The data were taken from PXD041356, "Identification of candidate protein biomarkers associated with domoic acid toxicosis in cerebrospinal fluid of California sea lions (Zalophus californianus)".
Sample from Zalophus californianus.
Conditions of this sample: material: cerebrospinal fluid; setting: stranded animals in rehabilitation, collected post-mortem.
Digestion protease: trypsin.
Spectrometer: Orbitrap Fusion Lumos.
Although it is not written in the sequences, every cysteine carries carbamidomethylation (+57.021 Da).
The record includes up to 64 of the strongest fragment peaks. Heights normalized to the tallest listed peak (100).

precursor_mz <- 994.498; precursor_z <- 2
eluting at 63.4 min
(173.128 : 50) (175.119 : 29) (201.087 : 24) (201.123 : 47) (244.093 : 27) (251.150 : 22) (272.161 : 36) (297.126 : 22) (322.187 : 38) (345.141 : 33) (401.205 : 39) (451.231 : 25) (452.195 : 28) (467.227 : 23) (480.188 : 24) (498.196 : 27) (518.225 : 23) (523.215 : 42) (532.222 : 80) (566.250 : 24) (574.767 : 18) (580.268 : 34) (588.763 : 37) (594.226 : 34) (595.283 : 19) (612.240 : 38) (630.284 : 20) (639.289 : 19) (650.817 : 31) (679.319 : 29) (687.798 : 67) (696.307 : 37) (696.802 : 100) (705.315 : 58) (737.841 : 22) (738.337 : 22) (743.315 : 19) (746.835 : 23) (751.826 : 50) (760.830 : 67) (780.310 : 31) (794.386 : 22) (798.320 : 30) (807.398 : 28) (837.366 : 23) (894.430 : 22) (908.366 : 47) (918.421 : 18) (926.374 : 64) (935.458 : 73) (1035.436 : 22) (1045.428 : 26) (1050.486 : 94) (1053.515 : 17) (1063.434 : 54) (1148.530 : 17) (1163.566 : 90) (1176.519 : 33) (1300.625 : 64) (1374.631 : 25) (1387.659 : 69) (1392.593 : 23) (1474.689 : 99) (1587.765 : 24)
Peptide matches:
* SLAELSSHLDQQVEEFR - confident, 99%
Modified residues: none
Elemental formula: C85H134N24O31
From protein: Apolipoprotein A-IV (APOA4, A0A6J2C0Z8)
Protein positions: 288-304
Species: Zalophus californianus
Matched peaks:
- 173.128: a2
- 175.119: y1
- 201.087: AE internal
- 201.123: b2
- 244.093: DQ internal
- 251.150: HL internal
- 272.161: b3
- 322.187: y2
- 401.205: b4
- 451.231: y3
- 580.268: y4
- 650.817: y10^2
- 737.841: y12^2
- 738.337: y12^2+i
- 794.386: y13^2
- 807.398: y6
- 894.430: y15^2
- 918.421: y7-17
- 935.458: y7
- 1050.486: y8
- 1053.515: b10
- 1163.566: y9
- 1300.625: y10
- 1387.659: y11
- 1474.689: y12
- 1587.765: y13